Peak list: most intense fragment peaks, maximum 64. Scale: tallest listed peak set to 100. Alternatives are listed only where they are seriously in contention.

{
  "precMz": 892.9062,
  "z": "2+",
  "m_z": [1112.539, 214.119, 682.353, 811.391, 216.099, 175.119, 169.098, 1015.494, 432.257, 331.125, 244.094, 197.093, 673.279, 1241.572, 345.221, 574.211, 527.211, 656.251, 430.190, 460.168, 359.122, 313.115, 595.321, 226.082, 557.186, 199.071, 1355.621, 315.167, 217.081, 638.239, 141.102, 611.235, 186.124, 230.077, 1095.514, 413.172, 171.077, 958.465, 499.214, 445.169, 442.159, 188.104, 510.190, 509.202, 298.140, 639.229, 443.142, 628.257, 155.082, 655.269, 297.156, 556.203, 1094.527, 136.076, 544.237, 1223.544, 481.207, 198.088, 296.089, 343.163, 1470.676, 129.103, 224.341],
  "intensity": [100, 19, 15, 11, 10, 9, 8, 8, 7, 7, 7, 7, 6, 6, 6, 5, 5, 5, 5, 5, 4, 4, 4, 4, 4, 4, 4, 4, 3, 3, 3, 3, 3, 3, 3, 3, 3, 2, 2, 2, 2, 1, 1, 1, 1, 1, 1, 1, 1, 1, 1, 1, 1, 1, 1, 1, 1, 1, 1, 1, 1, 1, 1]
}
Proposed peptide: VNTDNEPGFESYSGLR
Confidence in the match: near certain, 99%
PTMs: none
Calculated mass: 1783.8013 Da
Mass error: -1.9 ppm
Bonds covered: 12 of 15
Source protein: Zinc finger Mcm10/DnaG-type domain-containing protein (SMACR_03373, A0A8S8ZPZ0)
Location: 347-362
Order not shown by the fragments: V1-N2, S13-L15
Matched peaks:
136.076: Y immonium
155.082: int. PG
175.119: y1
186.124: a2
188.104: int. NT-CO
197.093: b2-NH3
198.088: int. NT-H2O
199.071: int. TD-H2O
214.119: b2
216.099: int. NT
217.081: int. TD
226.082: int. NE-H2O
230.077: int. DN
244.094: int. NE
297.156: b3-H2O
298.140: b3-NH3
313.115: int. NTD-H2O
315.167: b3
331.125: int. NTD
359.122: int. DNE
413.172: b4-NH3
430.190: b4
432.257: y4
445.169: int. NTDN
460.168: int. TDNE
527.211: b5-NH3
544.237: b5
595.321: y5
655.269: b6-H2O
656.251: b6-NH3
673.279: b6
682.353: y6
811.391: y7
958.465: y8
1015.494: y9
1094.527: y10-H2O
1095.514: y10-NH3
1112.539: y10
1241.572: y11
1355.621: y12

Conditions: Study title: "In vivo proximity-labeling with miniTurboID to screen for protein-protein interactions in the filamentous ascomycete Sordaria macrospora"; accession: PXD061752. organism=Sordaria macrospora. Conditions of this sample: material: mycelium, biotin affinity-enriched proteins; medium: Biomalt maize medium. The protease used was trypsin. Measurements were performed with Q Exactive HF as the instrument. The software merged each recognised isotope cluster into one peak at charge 1.